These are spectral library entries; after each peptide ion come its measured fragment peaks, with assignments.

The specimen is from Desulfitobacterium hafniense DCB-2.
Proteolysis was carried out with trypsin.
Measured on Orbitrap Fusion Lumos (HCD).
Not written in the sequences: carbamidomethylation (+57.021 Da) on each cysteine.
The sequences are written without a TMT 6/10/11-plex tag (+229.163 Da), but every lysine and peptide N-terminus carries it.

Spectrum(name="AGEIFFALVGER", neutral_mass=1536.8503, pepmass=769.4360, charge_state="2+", MZ=[112.087,115.087,120.081,158.093,159.077,175.120,176.160,178.253,187.072,188.160,230.171,273.213,295.145,301.209,326.147,329.240,330.235,332.198,344.158,358.230,361.184,366.183,374.218,408.230,442.325,443.227,443.327,445.261,447.751,459.279,460.253,479.267,483.270,487.273,502.285,545.326,572.362,573.323,599.374,600.358,644.375,656.395,719.432,741.492,747.426,791.444,866.500,894.496,937.539,938.512,965.532,1050.625,1051.597,1078.617,1177.686,1180.641,1234.713,1237.660,1308.697,1362.709,1365.722,1379.734,1380.734,1383.741], rel=[0.045,0.044,0.471,0.101,0.064,0.530,0.052,0.369,0.131,0.119,0.952,0.234,0.074,0.267,0.065,0.068,0.068,0.052,0.179,0.222,0.121,0.116,0.050,0.045,0.047,0.096,0.066,0.048,0.104,0.224,0.127,0.048,0.060,0.730,0.107,0.155,0.126,0.126,0.107,0.482,0.095,0.099,0.124,0.056,0.898,0.161,0.126,0.474,0.049,0.297,0.866,0.058,0.294,0.335,0.068,0.071,0.047,0.403,0.284,0.136,0.089,0.770,1.000,0.297], label=["imm(R-NH3)","","imm(F)","y1-NH3","int GE-CO","y1","","","int GE","","intact tag","a1","int FF","b1","","","a2","int FAL","y3-NH3","b2","y3","int FFA","","int IFF","","y4-NH3","","","","a3","y4","int IFFA","","b3","","","a4","","","b4","y6","","a5","","b5","y7","a6","b6","a7","y8","b7","a8","y9","b8","b9","y10","b10","y11","","","","","",""])
Chance of being right: 0.99

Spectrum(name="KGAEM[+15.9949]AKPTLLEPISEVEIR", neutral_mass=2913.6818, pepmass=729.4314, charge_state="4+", MZ=[175.120,183.150,211.145,230.171,271.178,280.222,288.204,301.245,344.251,379.770,408.773,422.771,427.221,443.297,452.628,471.769,473.961,509.330,516.317,518.662,539.995,547.025,556.357,568.358,577.689,584.720,594.051,600.879,615.384,627.734,637.066,645.360,658.399,669.417,678.438,691.922,708.929,713.432,713.682,732.392,777.489,820.034,834.031,844.532,845.476,866.031,877.534,878.036,890.573,898.199,898.532,899.200,922.572,941.097,942.529,955.095,962.572,987.094,1015.635,1053.562,1071.573,1184.657,1297.741,1495.841], rel=[0.193,0.159,0.051,0.212,0.052,0.064,0.399,0.050,0.074,0.090,0.205,0.119,0.059,0.060,0.091,0.060,0.045,0.053,0.155,0.180,0.070,0.182,0.243,0.072,0.109,0.078,0.218,0.069,0.118,0.066,0.418,0.062,0.164,0.087,0.135,0.076,0.057,0.632,0.388,0.505,0.075,0.085,0.133,0.053,0.172,0.047,0.048,0.064,0.120,0.054,0.109,0.219,0.044,0.051,1.000,0.255,0.064,0.129,0.095,0.053,0.257,0.207,0.073,0.222], label=["y1","int PI-CO","int PI","intact tag","y2-NH3","","y2","","","","","b4²⁺","int EPIS","","","y8²⁺","b7³⁺","","y4","","b9³⁺","","","","b10³⁺","","","","b11³⁺","","","y5","b12³⁺","","","","","precursor-CH4SO⁴⁺","precursor-CH4SO⁴⁺ isotope","y6","","","","b4","y7","b10²⁺","","","","","","","b11²⁺","","y8","","y15²⁺","b12²⁺","","y9-H2O","y9","y10","y11","y13"])
Chance of being right: 0.99

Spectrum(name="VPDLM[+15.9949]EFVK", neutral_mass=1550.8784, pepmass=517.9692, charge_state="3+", MZ=[102.055,120.081,176.160,178.253,180.102,185.056,185.093,188.160,195.077,197.129,213.088,219.150,230.171,231.114,248.181,249.091,249.124,259.076,260.060,277.086,280.167,301.245,304.703,326.172,327.706,329.240,331.256,346.222,359.250,369.225,376.277,377.738,401.224,409.210,419.749,424.155,424.741,433.747,443.320,469.336,473.208,475.346,484.278,490.633,490.967,491.302,493.284,493.785,497.305,507.281,541.321,622.415,626.410,654.405,733.448,737.443,751.458,761.442,801.441,838.491,866.486,902.489,930.484,931.487], rel=[0.031,0.284,0.018,0.028,0.050,0.024,0.021,0.015,0.015,0.013,0.040,0.039,0.272,0.039,0.012,0.024,0.038,0.044,0.014,0.080,0.019,0.140,0.031,0.032,0.014,0.421,0.014,0.013,0.016,0.017,0.735,0.023,0.023,0.013,0.068,0.013,0.017,0.081,0.012,0.028,0.019,0.649,0.014,0.012,0.018,0.024,0.032,0.037,0.012,0.012,1.000,0.262,0.047,0.697,0.069,0.045,0.195,0.018,0.069,0.028,0.061,0.022,0.064,0.066], label=["imm(E)","imm(F)","","","","","int PD-CO","","","","int PD","","intact tag","","","int M[+15.9949]E-CO","","int M[+15.9949]E-H2O","","int M[+15.9949]E","","a1","","int PDL","","b1","","","y1-NH3","","y1","","","","","int M[+15.9949]EF","","","","","int PDLM[+15.9949]","y2","","","","","","","","","b3","y3","a4","b4","y4-H2O","b5-CH4SO","y4","","b5","","b6-CH4SO","a6","b6","b6 isotope"])
Chance of being right: 0.99

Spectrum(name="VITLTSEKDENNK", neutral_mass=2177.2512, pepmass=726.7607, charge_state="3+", MZ=[110.072,173.150,175.157,176.160,178.251,178.257,186.154,187.145,188.160,197.129,215.140,229.168,230.171,301.245,313.246,328.256,329.240,376.278,414.330,442.325,473.295,490.321,499.346,525.363,543.373,603.852,604.365,638.447,656.458,682.411,715.397,723.438,733.407,757.507,761.915,762.414,818.456,845.481,848.435,868.979,869.480,903.502,925.523,926.024,973.581,975.557,1002.065,1004.555,1010.575,1011.077,1011.576,1048.572,1050.576,1117.633,1263.640,1264.647,1265.649,1288.739,1291.749,1364.687,1366.687,1367.697,1422.775,1522.812], rel=[0.018,0.041,0.026,0.049,0.081,0.020,0.053,0.023,0.070,0.022,0.040,0.021,1.000,0.267,0.024,0.024,0.343,0.082,0.041,0.145,0.027,0.064,0.026,0.034,0.145,0.020,0.059,0.026,0.059,0.018,0.029,0.036,0.117,0.051,0.022,0.029,0.022,0.026,0.062,0.024,0.051,0.019,0.029,0.044,0.019,0.026,0.021,0.025,0.030,0.061,0.094,0.022,0.026,0.019,0.018,0.019,0.021,0.037,0.033,0.018,0.021,0.022,0.018,0.019], label=["","","","","","","","int IT-CO","","int IT-H2O","int IT","","intact tag","a1","","","b1","y1","a2","b2","y2-NH3","y2","","b3-H2O","b3","","y3","b4-H2O","b4","","y4-H2O","b9²⁺","y4","b5","y9²⁺","y9²⁺ isotope","y10²⁺","","y5","y11²⁺","","","y12²⁺","y12²⁺ isotope","b7","","","","","","","","","","","","","","","","","","","y9"])
Chance of being right: 0.99

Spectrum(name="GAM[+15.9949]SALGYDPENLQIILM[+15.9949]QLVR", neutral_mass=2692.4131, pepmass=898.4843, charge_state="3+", MZ=[136.076,175.119,178.250,178.257,185.093,193.098,199.108,200.140,213.087,214.156,227.103,230.171,242.151,244.093,274.188,313.152,325.188,336.120,341.147,342.131,355.234,358.230,389.186,441.267,449.206,454.231,456.174,505.266,515.332,528.299,565.263,571.342,574.288,592.298,598.369,599.337,635.340,662.367,663.336,684.426,711.453,712.420,748.426,769.443,775.452,776.419,782.880,824.537,833.441,888.536,904.512,932.507,937.622,968.509,996.504,1001.619,1047.534,1048.655,1065.680,1111.532,1129.678,1178.765,1292.806,1518.901], rel=[0.339,0.361,0.256,0.116,0.077,0.128,0.191,0.131,0.080,0.107,0.368,0.133,0.165,0.067,0.141,0.080,0.080,0.071,0.540,0.113,0.071,0.174,0.072,0.110,0.076,0.260,0.083,0.149,0.164,0.198,0.088,0.135,0.067,0.227,0.238,0.348,0.199,0.142,0.640,0.099,0.424,0.242,0.105,0.336,0.166,0.380,0.089,0.649,0.497,0.239,0.141,0.133,0.668,0.116,0.282,0.177,1.000,0.087,0.627,0.912,0.134,0.184,0.142,0.153], label=["imm(Y)","y1","","","","","","","","","","intact tag","int ALG","","y2","","","int GYD","int PEN","int DPE","int LQI","b2","int LM[+15.9949]Q","b3-CH4SO","int LGYD","int PENL","int DPEN","b3","y4","b4-CH4SO","","","b4-H2O","b4","y5-CH4SO","b5-CH4SO","a5","y5","b5","","y6-CH4SO","b6-CH4SO","a6","b7-CH4SO","y6","b6","","y7-CH4SO","b7","y7","","b8-CH4SO","y8-CH4SO","a8","b8","y8","b9-CH4SO","","y9-CH4SO","b9","y9","y10-CH4SO","y11-CH4SO","y13-CH4SO"])
Chance of being right: 0.99